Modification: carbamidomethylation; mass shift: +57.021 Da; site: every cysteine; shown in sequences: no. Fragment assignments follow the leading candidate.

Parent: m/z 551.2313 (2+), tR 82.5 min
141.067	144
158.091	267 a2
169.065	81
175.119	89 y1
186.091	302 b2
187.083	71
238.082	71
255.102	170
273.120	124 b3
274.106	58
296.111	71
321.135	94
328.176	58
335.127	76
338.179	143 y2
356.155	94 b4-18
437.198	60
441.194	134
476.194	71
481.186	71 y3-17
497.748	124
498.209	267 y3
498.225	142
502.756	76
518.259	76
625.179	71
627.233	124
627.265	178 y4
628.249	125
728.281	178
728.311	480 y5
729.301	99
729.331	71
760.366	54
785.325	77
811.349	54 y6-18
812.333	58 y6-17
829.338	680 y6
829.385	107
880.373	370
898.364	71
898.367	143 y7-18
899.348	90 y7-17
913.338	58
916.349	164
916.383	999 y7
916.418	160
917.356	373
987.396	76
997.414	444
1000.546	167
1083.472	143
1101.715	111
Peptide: NASTTECYR
Reliability: very high, 99%
Modified residues: only the fixed ones | Mass error: -6.9 ppm | Matched intensity: 47% | Cleavages seen: 7 of 8 | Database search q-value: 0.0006 | Observed mass: 1100.448 Da

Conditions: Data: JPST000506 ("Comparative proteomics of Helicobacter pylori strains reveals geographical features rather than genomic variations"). For digestion, trypsin was used.